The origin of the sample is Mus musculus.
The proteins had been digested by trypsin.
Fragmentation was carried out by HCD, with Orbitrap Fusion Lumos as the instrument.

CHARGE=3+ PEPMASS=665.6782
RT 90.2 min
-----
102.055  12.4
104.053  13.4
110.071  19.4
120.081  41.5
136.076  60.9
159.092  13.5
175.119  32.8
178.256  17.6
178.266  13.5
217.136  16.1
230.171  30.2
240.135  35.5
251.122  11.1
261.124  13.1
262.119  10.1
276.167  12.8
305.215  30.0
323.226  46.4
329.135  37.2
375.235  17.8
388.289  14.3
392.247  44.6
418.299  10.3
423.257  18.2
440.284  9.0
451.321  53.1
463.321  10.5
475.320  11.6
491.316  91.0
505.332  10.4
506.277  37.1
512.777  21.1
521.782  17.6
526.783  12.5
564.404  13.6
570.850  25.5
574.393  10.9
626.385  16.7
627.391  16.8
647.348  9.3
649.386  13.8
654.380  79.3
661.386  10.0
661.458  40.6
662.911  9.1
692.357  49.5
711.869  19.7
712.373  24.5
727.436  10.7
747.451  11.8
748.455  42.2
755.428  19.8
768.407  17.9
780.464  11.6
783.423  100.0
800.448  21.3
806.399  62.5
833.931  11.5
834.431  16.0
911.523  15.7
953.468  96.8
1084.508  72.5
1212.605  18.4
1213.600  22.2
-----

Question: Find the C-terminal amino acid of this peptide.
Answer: R = arginine.

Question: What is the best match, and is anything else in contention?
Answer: SVYEK(+304.21)MFNWMVTR
Estimated probability: 99%

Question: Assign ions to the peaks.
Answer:
* 102.055 = imm(E)
* 104.053 = imm(M)
* 120.081 = imm(F)
* 136.076 = imm(Y)
* 159.092 = imm(W)
* 175.119 = y1
* 276.167 = y2
* 305.215 = tag ion
* 375.235 = y3
* 506.277 = y4
* 512.777 = b6-H2O^2+
* 521.782 = b6^2+
* 692.357 = y5
* 806.399 = y6
* 911.523 = b5
* 953.468 = y7
* 1084.508 = y8

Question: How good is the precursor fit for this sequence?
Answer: m/z calculated: 665.6766. Resulting error: +2.5 ppm.

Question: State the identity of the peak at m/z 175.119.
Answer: m/z 175.119, ion y1, the last residue (R), charge 1+.

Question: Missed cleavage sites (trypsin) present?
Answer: n = 1; after K5.

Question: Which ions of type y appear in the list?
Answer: y1, y2, y3, y4, y5, y6, y7 and y8.